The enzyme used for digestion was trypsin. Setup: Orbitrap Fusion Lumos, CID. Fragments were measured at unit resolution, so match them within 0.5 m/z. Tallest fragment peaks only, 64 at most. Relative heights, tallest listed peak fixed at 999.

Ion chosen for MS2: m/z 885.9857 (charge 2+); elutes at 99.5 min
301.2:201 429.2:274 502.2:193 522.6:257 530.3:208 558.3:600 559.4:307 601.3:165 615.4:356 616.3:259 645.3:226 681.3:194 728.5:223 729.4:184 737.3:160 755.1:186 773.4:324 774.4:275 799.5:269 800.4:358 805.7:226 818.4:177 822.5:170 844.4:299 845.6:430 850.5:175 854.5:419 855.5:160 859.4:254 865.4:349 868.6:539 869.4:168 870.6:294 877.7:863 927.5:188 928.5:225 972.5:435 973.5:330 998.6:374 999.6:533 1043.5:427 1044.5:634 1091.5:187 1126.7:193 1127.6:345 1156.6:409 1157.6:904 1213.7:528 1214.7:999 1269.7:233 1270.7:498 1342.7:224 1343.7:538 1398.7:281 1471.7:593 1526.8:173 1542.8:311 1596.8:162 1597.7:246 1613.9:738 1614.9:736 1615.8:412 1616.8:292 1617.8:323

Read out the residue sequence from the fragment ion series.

Neutral mass 1769.957 Da (precursor m/z 885.9857, 2+).

With water plus a proton (19.018) as the starting point, the y ladder from the C-terminus reads:
y ion 502.2: +483.2 = a gap (residues unknown)
y ion 615.4: +113.2 = L/I
y ion 728.5: +113.1 = L/I
y ion 799.5: +71.0 = A
y ion 927.5: +128.0 = Q
y ion 998.6: +71.1 = A
y ion 1126.7: +128.1 = Q
y ion 1213.7: +87.0 = S
y ion 1342.7: +129.0 = E
Step from the final y ion to the whole peptide (MH+): 428.3 = a gap consistent with A + Q, after taking off the terminal +229.16

The b-ion series, read from the N-terminus, with a start of 1.007 (one proton):
b1 301.2: +300.2 = A with the terminal +229.16
b2 429.2: +128.0 = Q
b3 558.3: +129.1 = E
b4 645.3: +87.0 = S
b5 773.4: +128.1 = Q
b6 844.4: +71.0 = A
b7 972.5: +128.1 = Q
b8 1043.5: +71.0 = A
b9 1156.6: +113.1 = L/I
b10 1269.7: +113.1 = L/I
b ion 1596.8: +327.1 = a gap (residues unknown)
From the last b ion to the whole peptide (MH+, less water): 156.2 = R

Putting the steps together: [TMT6plex]-AQESQAQALL{327.1}R. This is not a full sequence. I and L are not distinguished.

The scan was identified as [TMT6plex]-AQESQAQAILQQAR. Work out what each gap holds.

- QQA: calculated 327.154, observed 327.1
Total: 1769.959 Da calculated, 1769.957 Da from the precursor.

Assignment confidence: 99%
Assignments:
  502.2 y4
  615.4 y5
  728.5 y6
  799.5 y7
  927.5 y8
  998.6 y9
  1126.7 y10
  1213.7 y11
  1342.7 y12
  301.2 b1
  429.2 b2
  558.3 b3
  645.3 b4
  773.4 b5
  844.4 b6
  972.5 b7
  1043.5 b8
  1156.6 b9
  1269.7 b10
  1596.8 b13
  530.3 a3
  973.5 b7 M+1